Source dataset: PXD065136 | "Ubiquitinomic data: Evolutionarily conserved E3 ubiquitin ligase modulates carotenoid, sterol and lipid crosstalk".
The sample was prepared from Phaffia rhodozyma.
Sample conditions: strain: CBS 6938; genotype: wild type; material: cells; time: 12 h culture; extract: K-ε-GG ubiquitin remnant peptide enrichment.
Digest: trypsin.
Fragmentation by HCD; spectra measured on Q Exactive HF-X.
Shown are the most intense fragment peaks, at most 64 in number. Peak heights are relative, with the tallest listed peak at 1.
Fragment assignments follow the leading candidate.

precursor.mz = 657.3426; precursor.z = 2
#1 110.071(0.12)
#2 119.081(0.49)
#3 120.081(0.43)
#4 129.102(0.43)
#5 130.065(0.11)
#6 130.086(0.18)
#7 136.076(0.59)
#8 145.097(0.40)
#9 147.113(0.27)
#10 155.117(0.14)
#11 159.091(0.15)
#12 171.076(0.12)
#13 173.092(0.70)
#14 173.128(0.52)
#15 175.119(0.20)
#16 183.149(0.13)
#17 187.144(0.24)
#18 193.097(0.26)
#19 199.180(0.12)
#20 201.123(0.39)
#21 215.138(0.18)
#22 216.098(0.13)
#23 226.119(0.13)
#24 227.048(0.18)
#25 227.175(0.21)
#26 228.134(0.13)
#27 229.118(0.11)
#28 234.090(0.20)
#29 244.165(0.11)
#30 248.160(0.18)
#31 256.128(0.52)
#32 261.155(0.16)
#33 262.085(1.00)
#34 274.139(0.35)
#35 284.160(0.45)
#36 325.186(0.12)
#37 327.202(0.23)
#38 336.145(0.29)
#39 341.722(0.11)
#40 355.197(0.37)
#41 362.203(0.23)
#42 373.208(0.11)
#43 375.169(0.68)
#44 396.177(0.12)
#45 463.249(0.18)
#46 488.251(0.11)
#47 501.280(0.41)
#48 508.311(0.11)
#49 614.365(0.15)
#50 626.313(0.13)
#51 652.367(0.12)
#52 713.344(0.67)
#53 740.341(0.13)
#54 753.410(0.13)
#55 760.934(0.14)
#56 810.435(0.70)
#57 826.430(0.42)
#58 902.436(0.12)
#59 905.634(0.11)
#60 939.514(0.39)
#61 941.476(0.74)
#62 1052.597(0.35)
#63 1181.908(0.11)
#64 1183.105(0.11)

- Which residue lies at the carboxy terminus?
  It is lysine (K).

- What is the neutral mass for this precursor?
  1312.671 Da, calculated as (m/z − 1.00728) × 2.

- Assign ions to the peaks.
  147.11 is y1 | 248.16 is y2 | 508.31 is y4 | 652.37 is y6 | 753.41 is y7 | 810.44 is y8 | 941.48 is y9 | 173.09 is b2 | 274.14 is b3 | 373.21 is b4 | 129.10 is y1-H2O | 130.09 is y1-NH3 | 256.13 is b3-H2O | 355.20 is b4-H2O | 145.10 is a2 | 216.10 is internal GTG | 120.08 is imm F

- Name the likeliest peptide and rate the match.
  TATVMGTGSFLTK [99%]

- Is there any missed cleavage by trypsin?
  None were missed.

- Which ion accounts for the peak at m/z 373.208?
  Peak m/z 373.208 -> b4: the first 4 residues (TATV), charge 1+.

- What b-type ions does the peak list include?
  b2, b3 and b4.